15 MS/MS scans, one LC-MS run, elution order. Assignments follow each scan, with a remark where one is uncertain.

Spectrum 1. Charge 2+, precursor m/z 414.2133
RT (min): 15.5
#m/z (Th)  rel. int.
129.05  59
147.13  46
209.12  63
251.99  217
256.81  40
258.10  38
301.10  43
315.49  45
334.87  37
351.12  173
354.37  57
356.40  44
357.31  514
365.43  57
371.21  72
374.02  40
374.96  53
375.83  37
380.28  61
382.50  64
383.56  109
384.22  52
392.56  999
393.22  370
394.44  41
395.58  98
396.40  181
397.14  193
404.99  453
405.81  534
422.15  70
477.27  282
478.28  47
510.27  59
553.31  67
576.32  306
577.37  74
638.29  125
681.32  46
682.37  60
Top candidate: [+43.0058]-AHVAMQK [good, 85%]; else something else [speculative, 15%]
Matched intensity: 40%; Protein's organism: Bacillus subtilis; Order not fixed by the main ion series: none
Peak assignments:
mz,ion
147.13,y1
477.27,y4
576.32,y5
357.31,y6++
251.99,b2
351.12,b3
422.15,b4
553.31,b5
681.32,b6
129.05,y1-H2O
258.10,y2-NH3
404.99,p-H2O++
478.28,y4 13C
577.37,y5 13C

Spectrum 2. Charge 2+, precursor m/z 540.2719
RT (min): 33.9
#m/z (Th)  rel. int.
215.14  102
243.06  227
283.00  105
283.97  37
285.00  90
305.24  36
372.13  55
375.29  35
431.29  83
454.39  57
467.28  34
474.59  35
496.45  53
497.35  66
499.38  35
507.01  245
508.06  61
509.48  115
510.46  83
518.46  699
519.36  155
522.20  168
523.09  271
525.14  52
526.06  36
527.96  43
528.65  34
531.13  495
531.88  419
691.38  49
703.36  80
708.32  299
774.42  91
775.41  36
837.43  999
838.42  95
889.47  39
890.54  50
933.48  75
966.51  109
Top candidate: LEEYNGNLK [good, 85%]; else something else [speculative, 15%]
Matched intensity: 44%; Order not fixed by the main ion series: Y4-N5, G6-L8
Peak assignments:
mz,ion
431.29,y4
708.32,y6
837.43,y7
966.51,y8
243.06,b2
372.13,b3
933.48,b8
691.38,y6-NH3
215.14,a2
531.13,p-H2O++
838.42,y7 13C

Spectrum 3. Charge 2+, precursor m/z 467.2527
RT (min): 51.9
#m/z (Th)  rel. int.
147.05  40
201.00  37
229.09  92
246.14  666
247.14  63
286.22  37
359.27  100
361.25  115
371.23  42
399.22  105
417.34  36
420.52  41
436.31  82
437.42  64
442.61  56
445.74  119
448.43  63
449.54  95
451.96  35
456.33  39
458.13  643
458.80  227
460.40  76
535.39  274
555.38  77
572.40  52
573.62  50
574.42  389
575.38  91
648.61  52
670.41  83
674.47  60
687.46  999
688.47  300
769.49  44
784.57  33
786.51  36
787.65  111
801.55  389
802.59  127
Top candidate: MNINVDVK with an M+1 precursor [good, 85%]; else something else [speculative, 15%]
Matched intensity: 73%; Order not fixed by the main ion series: D6-V7
Peak assignments:
mz,ion
147.05,y1
361.25,y3
460.40,y4
574.42,y5
687.46,y6
801.55,y7
246.14,b2
359.27,b3
572.40,b5
786.51,b7
784.57,y7-NH3
229.09,b2-NH3
456.33,b4-NH3
555.38,b5-NH3
769.49,b7-NH3
670.41,b6-NH3 or y6-NH3
458.13,p-H2O++
575.38,y5 13C
688.47,y6 13C
802.59,y7 13C

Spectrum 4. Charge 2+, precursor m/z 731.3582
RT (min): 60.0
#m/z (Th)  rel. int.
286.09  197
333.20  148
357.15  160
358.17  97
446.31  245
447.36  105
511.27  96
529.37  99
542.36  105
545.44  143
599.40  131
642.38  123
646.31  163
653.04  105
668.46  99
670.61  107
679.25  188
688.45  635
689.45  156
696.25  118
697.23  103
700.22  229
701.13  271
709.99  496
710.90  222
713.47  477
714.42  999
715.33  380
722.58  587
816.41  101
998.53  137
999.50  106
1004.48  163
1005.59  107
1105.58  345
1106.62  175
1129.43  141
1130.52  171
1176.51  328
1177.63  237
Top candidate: [+57.0215]-LDATDNETVIDAK [fair, 70%]; else something else [speculative, 30%]
Peak assignments:
mz,ion
333.20,y3
446.31,y4
545.44,y5
1004.48,y9
1105.58,y10
1176.51,y11
286.09,b2
357.15,b3
816.41,b7
1129.43,b10
998.53,b9-H2O
646.31,y6 or y12++
722.58,p-H2O++
999.50,b9-H2O 13C
1005.59,y9 13C
1106.62,y10 13C
1177.63,y11 13C

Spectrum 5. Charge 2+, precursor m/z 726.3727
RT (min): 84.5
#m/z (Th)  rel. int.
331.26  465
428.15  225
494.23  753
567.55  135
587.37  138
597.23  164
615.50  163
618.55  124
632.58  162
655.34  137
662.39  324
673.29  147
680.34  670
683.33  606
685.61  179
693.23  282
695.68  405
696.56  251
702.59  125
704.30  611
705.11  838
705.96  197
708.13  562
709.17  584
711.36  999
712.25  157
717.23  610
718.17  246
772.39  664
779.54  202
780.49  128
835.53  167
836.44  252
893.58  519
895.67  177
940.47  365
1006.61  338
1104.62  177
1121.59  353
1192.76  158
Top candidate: [+57.0215]-SDSVLNVSVYPSK [fair, 70%]; else something else [speculative, 30%]
Peak assignments:
mz,ion
331.26,y3
494.23,y4
680.34,y6
779.54,y7
893.58,y8
1006.61,y9
1192.76,y11
597.23,y11++
673.29,b6
772.39,b7
1121.59,b10
428.15,b4-H2O
655.34,b6-H2O
940.47,b9-H2O
1104.62,b10-NH3
717.23,p-H2O++
780.49,y7 13C

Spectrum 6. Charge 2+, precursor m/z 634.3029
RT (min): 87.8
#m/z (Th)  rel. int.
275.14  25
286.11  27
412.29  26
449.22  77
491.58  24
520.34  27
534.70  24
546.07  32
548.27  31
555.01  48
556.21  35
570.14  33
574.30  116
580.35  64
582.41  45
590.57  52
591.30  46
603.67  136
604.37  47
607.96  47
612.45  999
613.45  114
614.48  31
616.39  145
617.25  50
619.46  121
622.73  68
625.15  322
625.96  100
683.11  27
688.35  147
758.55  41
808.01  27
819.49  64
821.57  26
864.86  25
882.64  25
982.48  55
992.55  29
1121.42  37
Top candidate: [+43.0058]-LEYMNPGSSVK [good, 85%]; else something else [speculative, 15%]
Matched intensity: 27%; Protein's organism: Bacillus subtilis; Order not fixed by the main ion series: L1-E2, P6-V10
Peak assignments:
mz,ion
574.30,y6
688.35,y7
819.49,y8
982.48,y9
286.11,b2
449.22,b3
580.35,b4
1121.42,b10
625.15,p-H2O++

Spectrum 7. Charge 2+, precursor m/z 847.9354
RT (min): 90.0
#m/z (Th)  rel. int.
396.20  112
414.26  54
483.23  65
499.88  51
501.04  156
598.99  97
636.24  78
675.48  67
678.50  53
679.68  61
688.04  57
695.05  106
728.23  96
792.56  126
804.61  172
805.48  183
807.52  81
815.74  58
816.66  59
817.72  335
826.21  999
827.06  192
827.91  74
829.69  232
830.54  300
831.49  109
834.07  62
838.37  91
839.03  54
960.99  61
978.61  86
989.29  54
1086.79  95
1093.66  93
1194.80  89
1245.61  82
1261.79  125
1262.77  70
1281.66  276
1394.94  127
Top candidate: [+43.0058]-EKISTDSVNAEFALK [fair, 80%]; else EK[+43.0058]ISTDSVNAEFALK [speculative, 5%]; else something else [speculative, 15%]
The fragments leave the site open.
Protein's organism: Bacillus subtilis
Peak assignments (top candidate):
mz,ion
678.50,y6
792.56,y7
978.61,y9
1093.66,y10
1194.80,y11
1281.66,y12
1394.94,y13
414.26,b3
804.61,b7
396.20,b3-H2O
483.23,b4-H2O
839.03,p-H2O++

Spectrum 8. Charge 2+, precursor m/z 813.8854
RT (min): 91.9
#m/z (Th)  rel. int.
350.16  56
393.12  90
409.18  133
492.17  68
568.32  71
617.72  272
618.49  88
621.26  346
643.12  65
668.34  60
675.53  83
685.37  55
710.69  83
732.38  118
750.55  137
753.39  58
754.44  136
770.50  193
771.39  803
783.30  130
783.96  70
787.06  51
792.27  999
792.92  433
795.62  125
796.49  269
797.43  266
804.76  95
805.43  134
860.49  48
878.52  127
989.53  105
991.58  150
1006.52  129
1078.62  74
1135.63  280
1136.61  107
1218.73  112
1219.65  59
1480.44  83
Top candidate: [+43.0058]-YADVGSLKEPDFDK [good, 85%]; else something else [speculative, 15%]
Matched intensity: 32%; Protein's organism: Bacillus subtilis; Order not fixed by the main ion series: Y1-A2, P10-D11, F12-K14
Peak assignments:
mz,ion
409.18,y3
621.26,y5
750.55,y6
878.52,y7
991.58,y8
1078.62,y9
1135.63,y10
568.32,y10++
675.53,y12++
393.12,b3
492.17,b4
1006.52,b9
1218.73,b11
989.53,b9-NH3
804.76,p-H2O++
1136.61,y10 13C
1219.65,b11 13C

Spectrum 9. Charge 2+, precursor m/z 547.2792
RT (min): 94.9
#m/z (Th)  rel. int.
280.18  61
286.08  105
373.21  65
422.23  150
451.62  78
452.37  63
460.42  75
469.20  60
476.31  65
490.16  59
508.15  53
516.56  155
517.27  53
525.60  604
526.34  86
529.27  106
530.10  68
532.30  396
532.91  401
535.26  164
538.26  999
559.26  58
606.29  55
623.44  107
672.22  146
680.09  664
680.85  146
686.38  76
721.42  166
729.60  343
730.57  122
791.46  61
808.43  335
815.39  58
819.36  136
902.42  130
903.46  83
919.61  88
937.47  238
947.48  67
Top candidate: [+43.0058]-IESGELFQK [good, 90%]
Matched intensity: 39%; Protein's organism: Bacillus subtilis; Order not fixed by the main ion series: G4-E5
Peak assignments:
mz,ion
422.23,y3
535.26,y4
721.42,y6
808.43,y7
937.47,y8
469.20,y8++
286.08,b2
373.21,b3
559.26,b5
672.22,b6
819.36,b7
947.48,b8
517.27,y4-H2O
538.26,p-H2O++

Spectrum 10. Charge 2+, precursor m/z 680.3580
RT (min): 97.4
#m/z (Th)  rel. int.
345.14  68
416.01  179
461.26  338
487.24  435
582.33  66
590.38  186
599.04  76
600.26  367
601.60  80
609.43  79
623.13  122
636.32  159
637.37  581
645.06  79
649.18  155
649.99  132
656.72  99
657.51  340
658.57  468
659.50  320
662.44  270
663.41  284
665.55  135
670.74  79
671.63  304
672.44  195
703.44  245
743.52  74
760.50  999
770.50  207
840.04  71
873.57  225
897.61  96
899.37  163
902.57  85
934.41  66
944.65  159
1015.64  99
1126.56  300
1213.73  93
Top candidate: [+43.0058]-ETAAALGIENISK [good, 90%]
Matched intensity: 57%; Protein's organism: Bacillus subtilis; Order not fixed by the main ion series: E1-A3, N10-I11
Peak assignments:
mz,ion
461.26,y4
590.38,y5
703.44,y6
760.50,y7
873.57,y8
944.65,y9
1015.64,y10
345.14,b3
416.01,b4
487.24,b5
600.26,b6
657.51,b7
770.50,b8
899.37,b9
1126.56,b11
1213.73,b12
743.52,y7-NH3
582.33,b6-H2O
671.63,p-H2O++

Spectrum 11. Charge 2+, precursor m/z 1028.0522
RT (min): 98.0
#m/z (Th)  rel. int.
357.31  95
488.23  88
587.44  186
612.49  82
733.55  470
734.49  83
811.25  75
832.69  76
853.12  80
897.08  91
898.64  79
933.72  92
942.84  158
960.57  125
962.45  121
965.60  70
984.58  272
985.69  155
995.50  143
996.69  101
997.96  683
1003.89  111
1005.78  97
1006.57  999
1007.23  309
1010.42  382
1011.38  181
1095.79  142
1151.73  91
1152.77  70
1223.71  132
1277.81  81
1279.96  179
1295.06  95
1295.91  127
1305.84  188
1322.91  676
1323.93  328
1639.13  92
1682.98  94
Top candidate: [+43.0058]-QSGQSRPLVVGAVPFDQVK [speculative, 35%]; else something else [fair, 65%]
Peak assignments:
mz,ion
733.55,y6
832.69,y7
960.57,y9
942.84,y18++
1095.79,b10
1223.71,b12
612.49,b12++
1322.91,b13
357.31,y3-NH3
933.72,y18-H2O++
1305.84,b13-NH3
734.49,y6 13C
1323.93,b13 13C

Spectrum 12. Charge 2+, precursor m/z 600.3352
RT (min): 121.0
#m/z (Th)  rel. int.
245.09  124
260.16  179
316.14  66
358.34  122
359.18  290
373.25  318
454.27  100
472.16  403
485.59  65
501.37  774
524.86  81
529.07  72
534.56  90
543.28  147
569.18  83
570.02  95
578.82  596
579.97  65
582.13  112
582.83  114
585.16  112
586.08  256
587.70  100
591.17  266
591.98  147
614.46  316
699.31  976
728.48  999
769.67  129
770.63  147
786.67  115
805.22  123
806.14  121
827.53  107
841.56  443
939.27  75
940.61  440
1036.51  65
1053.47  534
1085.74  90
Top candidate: [+43.0058]-ADELNLQILK [good, 90%]
Matched intensity: 69%; Protein's organism: Bacillus subtilis; Order not fixed by the main ion series: D2-E3
Peak assignments:
mz,ion
260.16,y2
373.25,y3
501.37,y4
614.46,y5
728.48,y6
841.56,y7
1085.74,y9
543.28,y9++
359.18,b3
472.16,b4
699.31,b6
827.53,b7
940.61,b8
1053.47,b9
454.27,b4-H2O
569.18,b5-NH3
1036.51,b9-NH3
591.17,p-H2O++

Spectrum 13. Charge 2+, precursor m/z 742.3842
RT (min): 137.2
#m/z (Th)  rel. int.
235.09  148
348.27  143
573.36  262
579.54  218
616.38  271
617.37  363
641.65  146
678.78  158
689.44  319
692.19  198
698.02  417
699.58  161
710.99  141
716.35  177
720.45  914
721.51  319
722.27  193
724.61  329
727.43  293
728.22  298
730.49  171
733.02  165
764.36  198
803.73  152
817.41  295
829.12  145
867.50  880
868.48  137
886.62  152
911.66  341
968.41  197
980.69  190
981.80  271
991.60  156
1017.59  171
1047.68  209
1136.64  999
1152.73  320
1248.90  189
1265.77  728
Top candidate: AYLPQFFNK[+43.0058]IEA [good, 90%]
Matched intensity: 56%; Protein's organism: Bacillus subtilis; Order not fixed by the main ion series: A1-Y2, P4-Q5, N8-K9, E11-A12
Peak assignments:
mz,ion
617.37,y5
764.36,y6
911.66,y7
1136.64,y9
235.09,b2
348.27,b3
573.36,b5
720.45,b6
867.50,b7
1152.73,b9
1265.77,b10
616.38,y10-H2O++
698.02,b11++ or y11-H2O++
721.51,b6 13C
868.48,b7 13C

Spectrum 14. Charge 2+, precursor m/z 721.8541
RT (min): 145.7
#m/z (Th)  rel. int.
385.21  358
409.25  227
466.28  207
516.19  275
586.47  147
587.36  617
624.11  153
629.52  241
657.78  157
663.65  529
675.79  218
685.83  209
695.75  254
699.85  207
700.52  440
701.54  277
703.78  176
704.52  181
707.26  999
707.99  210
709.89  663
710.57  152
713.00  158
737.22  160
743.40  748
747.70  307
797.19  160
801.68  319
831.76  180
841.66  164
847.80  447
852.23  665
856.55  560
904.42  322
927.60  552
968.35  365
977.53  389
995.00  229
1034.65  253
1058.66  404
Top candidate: [+43.0058]-EVLMALNYGDFK [good, 90%]
Matched intensity: 42%; Protein's organism: Bacillus subtilis; Order not fixed by the main ion series: E1-V2, D10-K12
Peak assignments:
mz,ion
409.25,y3
466.28,y4
629.52,y5
743.40,y6
856.55,y7
927.60,y8
1058.66,y9
586.47,y10++
385.21,b3
516.19,b4
587.36,b5
700.52,b6
977.53,b8
1034.65,b9
713.00,p-H2O++

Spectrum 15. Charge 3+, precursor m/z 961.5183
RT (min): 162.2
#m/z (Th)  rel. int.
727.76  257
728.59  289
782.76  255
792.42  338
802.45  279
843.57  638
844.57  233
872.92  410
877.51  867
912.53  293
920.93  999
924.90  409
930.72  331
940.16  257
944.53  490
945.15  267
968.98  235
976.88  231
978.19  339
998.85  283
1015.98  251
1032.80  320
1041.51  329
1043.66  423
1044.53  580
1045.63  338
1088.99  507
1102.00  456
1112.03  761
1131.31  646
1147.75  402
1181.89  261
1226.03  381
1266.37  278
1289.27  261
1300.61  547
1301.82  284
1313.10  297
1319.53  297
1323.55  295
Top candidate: [+43.0058]-AALFDQLAGISGIPILLDTSDPEEIIK [speculative, 35%]; else something else [fair, 65%]
Peak assignments:
mz,ion
728.59,y6
843.57,y7
792.42,y14++
920.93,y17++
1041.51,y20++
802.45,b7
1043.66,b10
1300.61,b13
912.53,b9-H2O or y8-H2O
930.72,y8 or b9
844.57,y7 13C

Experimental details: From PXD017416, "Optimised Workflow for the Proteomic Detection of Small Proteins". The sample analysed here came from Bacillus subtilis subsp. subtilis str. 168. Recorded for this sample: strain: 168 trp+; material: cells; extract: Lys-C digest; method: LTQ Orbitrap Elite, CID. Frag. method: CID. Expect fragment mass errors of up to 0.5 m/z.